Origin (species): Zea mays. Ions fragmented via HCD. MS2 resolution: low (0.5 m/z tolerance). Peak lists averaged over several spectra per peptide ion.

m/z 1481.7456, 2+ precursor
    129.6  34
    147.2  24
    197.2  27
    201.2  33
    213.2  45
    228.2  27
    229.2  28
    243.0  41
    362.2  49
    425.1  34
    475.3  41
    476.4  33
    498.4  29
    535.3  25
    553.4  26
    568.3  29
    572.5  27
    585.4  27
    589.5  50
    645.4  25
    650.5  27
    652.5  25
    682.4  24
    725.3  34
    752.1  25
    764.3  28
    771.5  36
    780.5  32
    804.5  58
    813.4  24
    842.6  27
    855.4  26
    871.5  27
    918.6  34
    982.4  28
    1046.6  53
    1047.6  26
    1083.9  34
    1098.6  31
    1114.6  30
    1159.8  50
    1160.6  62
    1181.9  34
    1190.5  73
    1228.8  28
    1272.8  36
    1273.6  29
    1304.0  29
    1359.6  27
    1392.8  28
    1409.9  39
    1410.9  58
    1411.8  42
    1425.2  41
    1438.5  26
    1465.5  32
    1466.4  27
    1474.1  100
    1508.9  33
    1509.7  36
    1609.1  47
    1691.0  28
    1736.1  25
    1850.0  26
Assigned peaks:
147.2	y1
362.2	y3
475.3	y4
589.5	y5
804.5	y7
918.6	y8
1046.6	y9
1159.8	y10
1272.8	y11
1409.9	y12
1508.9	y13
1736.1	y15
1083.9	y18(2+)
1304.0	y22(2+)
229.2	b2
585.4	b5
682.4	b6
1114.6	b9
1691.0	b14
572.5	y5-17
1392.8	y12-17
568.3	b5-17
780.5	b7-17
201.2	a2
1047.6	y9 isotope
1273.6	y11 isotope
Proposed sequence: DLQNNPDMWLQVVHILQNSQNLNTK (very high)
Formula: C128H204N38O41S | Monoisotopic mass: 2961.4767 Da | Residues the ladder does not order: D1-L2, M8-W9, Q11-V12, S19-Q20, N23-T24